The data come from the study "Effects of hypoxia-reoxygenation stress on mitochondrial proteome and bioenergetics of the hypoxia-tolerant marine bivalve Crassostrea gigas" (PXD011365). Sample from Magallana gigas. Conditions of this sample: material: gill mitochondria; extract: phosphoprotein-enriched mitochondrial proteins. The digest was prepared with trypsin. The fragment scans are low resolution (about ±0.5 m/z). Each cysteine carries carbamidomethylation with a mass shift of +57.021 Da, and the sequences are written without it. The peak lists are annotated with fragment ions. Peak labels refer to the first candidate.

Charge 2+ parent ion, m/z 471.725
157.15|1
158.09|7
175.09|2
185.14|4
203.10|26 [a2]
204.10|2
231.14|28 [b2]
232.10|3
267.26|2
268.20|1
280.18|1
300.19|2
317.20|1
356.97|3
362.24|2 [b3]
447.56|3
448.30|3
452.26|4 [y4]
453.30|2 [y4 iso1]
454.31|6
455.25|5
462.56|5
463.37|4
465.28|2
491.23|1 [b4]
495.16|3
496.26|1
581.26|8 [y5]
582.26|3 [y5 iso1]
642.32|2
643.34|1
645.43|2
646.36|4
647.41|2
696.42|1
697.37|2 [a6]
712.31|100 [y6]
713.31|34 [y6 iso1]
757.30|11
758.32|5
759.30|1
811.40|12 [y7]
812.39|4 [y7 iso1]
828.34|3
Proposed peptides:
* MVMESFAK	98%
Mods: none
Monoisotopic mass: 941.4351 Da
Cleavages seen: 4 of 7
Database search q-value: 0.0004